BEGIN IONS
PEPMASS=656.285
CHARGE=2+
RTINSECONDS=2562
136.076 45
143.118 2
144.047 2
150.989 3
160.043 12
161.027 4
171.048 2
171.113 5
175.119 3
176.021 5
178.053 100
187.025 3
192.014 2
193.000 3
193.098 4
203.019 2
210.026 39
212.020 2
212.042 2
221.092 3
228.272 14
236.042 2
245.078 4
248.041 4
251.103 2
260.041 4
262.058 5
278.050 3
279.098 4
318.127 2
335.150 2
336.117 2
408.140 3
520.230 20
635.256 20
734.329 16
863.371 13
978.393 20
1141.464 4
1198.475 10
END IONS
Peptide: LGYDEVDGQC[+57.0215]R 99%
Modified residues: carbamidomethylation on C10
Theoretical neutral mass: 1310.5561 Da
Cleavages seen: 9 of 10
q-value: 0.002
Precursor neutral mass: 1310.555 Da
Residues the ladder does not order: G8-Q9
Marked peaks:
* 136.076 = imm. Y
* 143.118 = a2
* 171.113 = b2
* 175.119 = y1
* 193.098 = internal-GY-CO
* 221.092 = internal-GY
* 245.078 = internal-DE
* 251.103 = internal-YD-CO
* 279.098 = internal-YD
* 318.127 = y5 2+
* 335.150 = y2
* 336.117 = internal-GYD
* 408.140 = internal-YDE
* 520.230 = y4
* 635.256 = y5
* 734.329 = y6
* 863.371 = y7
* 978.393 = y8
* 1141.464 = y9
* 1198.475 = y10

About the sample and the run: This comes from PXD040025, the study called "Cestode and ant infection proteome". Sample origin: Temnothorax nylanderi. Haemolymph in ammonium bicarbonate, reduced (DTT), alkylated (iodoacetamide), LysC/trypsin digested, C18 StageTip; nanoLC 50 cm C18, 90 min gradient, Orbitrap Exploris 480 Top20 DDA with HCD. The peptides come from proteins digested with trypsin. Fragmentation used: HCD.